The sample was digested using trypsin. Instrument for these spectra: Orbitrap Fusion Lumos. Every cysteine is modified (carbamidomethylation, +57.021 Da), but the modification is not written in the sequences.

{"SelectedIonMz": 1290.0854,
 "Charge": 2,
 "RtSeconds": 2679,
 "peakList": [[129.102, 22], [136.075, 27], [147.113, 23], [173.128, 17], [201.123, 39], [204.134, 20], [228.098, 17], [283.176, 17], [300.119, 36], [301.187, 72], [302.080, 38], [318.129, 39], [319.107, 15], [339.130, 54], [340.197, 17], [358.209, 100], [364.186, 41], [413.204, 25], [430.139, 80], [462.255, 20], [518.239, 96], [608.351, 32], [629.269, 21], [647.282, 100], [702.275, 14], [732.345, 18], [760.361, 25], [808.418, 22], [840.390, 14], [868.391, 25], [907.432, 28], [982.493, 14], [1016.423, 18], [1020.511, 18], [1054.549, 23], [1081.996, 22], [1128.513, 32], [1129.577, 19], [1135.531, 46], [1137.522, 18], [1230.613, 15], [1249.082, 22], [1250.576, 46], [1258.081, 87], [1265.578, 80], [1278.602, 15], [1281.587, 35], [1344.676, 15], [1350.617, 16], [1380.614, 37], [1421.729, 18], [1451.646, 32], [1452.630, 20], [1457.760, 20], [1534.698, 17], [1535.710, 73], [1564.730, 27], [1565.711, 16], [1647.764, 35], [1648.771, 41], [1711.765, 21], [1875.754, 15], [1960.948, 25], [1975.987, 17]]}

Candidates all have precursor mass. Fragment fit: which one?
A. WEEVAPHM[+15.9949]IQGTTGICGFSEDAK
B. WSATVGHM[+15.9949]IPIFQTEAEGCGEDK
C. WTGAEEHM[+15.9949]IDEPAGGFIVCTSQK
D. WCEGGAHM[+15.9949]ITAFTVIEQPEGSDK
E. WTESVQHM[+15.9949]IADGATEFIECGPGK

It's E: WTESVQHM[+15.9949]IADGATEFIECGPGK.

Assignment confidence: very strong
Annotation: [(358.209, "y4"), (647.282, "y6"), (518.239, "y5"), (1258.081, "precursor-CH4SO++"), (1265.578, "y12"), (301.187, "y3"), (1250.576, "b11-CH4SO"), (1648.771, "y16-CH4SO 13C"), (318.129, "int(TES)"), (1380.614, "y13"), (300.119, "int(TES-H2O)"), (1647.764, "y16-CH4SO"), (1451.646, "y14"), (1128.513, "b9"), (907.432, "y8"), (1564.730, "y15"), (760.361, "y7"), (868.391, "b7"), (147.113, "y1"), (1081.996, "y20++"), (129.102, "y1-H2O"), (629.269, "y6-H2O"), (1711.765, "y16"), (204.134, "y2"), (1137.522, "y10"), (340.197, "y4-H2O"), (283.176, "y3-H2O")]